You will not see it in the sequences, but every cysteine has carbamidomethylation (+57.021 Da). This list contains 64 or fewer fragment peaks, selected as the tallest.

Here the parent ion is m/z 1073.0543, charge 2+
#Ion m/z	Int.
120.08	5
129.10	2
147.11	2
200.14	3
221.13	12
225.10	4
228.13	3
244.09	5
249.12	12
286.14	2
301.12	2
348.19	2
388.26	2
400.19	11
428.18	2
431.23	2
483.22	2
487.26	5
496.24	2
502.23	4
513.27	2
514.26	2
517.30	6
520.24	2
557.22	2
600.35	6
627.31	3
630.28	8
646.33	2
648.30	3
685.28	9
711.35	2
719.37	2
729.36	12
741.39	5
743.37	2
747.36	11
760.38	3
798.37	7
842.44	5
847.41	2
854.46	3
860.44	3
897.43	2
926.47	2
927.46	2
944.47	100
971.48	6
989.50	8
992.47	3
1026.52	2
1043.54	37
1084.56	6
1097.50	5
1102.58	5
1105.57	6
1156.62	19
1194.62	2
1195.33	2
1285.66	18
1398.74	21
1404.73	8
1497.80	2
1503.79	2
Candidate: TFVGDQVLEIVPSNEEQIK [0.99]
PTMs: none | Chemical formula: C95H153N23O33 | Precursor mass error: -2.8 ppm | Intensity explained: 82% | Species: Homo sapiens | Residues whose order the peaks leave open: T1-F2, G4-D5, N14-E15, Q17-I18
Marked peaks: 944.47 (y8); 1043.54 (y9); 1398.74 (y12); 1156.62 (y10); 1285.66 (y11); 221.13 (a2); 249.12 (b2); 729.36 (b7-H2O); 747.36 (b7); 400.19 (int. VGDQ); 685.28 (int. PSNEEQ); 630.28 (b6-H2O); 989.50 (b9); 517.30 (y4); 971.48 (b9-H2O); 1084.56 (b10-H2O); 244.09 (int. DQ); 842.44 (b8-H2O); 120.08 (Imm-F); 1102.58 (b10); 502.23 (b5-H2O); 760.38 (y6); 228.13 (int. QV); 648.30 (b6); 860.44 (b8); 200.14 (int. QV-CO); 847.41 (y7); 520.24 (b5); 348.19 (b3); 428.18 (int. PSNE); 301.12 (int. GDQ); 1497.80 (y13); 557.22 (int. PSNEE); 388.26 (y3); 927.46 (y8-NH3); 1026.52 (y9-NH3); 513.27 (y9-H2O^2+); 129.10 (y1-H2O); 719.37 (a7); 926.47 (y8-H2O); 147.11 (y1)

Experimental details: organism=Homo sapiens. The spectra were recorded with HCD fragmentation.